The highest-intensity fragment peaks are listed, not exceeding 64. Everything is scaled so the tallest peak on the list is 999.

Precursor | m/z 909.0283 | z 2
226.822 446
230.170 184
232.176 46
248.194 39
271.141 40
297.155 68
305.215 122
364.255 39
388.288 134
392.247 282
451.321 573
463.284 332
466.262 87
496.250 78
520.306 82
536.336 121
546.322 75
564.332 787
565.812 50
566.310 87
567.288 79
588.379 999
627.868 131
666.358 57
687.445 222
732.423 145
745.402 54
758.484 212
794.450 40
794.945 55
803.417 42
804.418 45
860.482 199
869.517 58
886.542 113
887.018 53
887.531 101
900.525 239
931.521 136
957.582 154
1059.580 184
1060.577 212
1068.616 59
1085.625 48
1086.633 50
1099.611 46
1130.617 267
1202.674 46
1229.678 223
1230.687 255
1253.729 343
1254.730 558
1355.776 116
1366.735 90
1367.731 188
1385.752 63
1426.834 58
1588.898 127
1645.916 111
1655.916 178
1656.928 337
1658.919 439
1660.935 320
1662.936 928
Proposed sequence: (tmtpro)-SATPAQAQAVHK(tmtpro) [99%]
Molecular formula: C67[13C]14H135N19[15N]4O23
Theoretical neutral mass: 1816.0452 Da
Precursor mass error: -1.7 ppm
Precursor neutral mass: 1816.042 Da
Order not fixed by the main ion series: P4-A5
Peak annotations: {"internal AQA": 271.14, "internal PAQ": 297.16, "cleaved tag": 305.22, "a1": 364.26, "b1": 392.25, "y1": 451.32, "b2": 463.28, "internal PAQAQ": 496.25, "a3": 536.34, "b3-H2O": 546.32, "b3": 564.33, "internal PAQAQA": 567.29, "y2": 588.38, "y3": 687.45, "b5": 732.42, "y4": 758.48, "b6": 860.48, "y5-NH3": 869.52, "y5": 886.54, "parent-NH3++": 900.53, "b7": 931.52, "y6": 957.58, "b8": 1059.58, "b8 isotope": 1060.58, "y7-NH3": 1068.62, "y7": 1085.63, "y7 isotope": 1086.63, "b9": 1130.62, "b10": 1229.68, "b10 isotope": 1230.69, "y9": 1253.73, "b11": 1366.74}

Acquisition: Digestion of the proteins employed trypsin. MS instrument: Orbitrap Fusion Lumos.